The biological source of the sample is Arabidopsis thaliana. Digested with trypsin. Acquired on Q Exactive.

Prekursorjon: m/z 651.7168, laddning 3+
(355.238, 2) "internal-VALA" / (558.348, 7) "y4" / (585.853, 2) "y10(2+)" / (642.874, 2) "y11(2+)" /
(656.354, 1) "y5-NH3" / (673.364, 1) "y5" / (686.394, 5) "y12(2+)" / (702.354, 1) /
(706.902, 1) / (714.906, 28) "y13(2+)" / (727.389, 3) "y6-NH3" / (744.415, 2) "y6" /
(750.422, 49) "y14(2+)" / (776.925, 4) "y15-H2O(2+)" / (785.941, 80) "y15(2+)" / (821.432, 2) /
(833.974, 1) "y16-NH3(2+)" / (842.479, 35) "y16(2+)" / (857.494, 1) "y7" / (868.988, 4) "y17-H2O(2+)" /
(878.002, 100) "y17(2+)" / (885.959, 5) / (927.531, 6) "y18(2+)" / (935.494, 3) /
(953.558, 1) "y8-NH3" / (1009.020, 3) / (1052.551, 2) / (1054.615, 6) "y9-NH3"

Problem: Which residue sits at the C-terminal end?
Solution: It is arginine (R).

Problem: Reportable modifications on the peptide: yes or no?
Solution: No modification to report.

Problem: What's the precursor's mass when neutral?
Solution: Computed: 1952.129 Da. Method: (m/z − 1.00728) × 3.

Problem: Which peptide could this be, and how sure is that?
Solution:
1. VVALAAGSNVTLLADQVRR (0.99)

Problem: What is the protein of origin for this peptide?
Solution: 1-deoxy-D-xylulose 5-phosphate reductoisomerase, chloroplastic (DXR, Q9XFS9), residues 109 to 127; number of other genes with the same peptide: 4.

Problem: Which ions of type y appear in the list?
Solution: y4, y5, y6, y7, y10, y11, y12, y13, y14, y15, y16, y17 and y18.

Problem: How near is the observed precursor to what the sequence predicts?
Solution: Theoretical m/z 651.7128; mass error +6.1 ppm.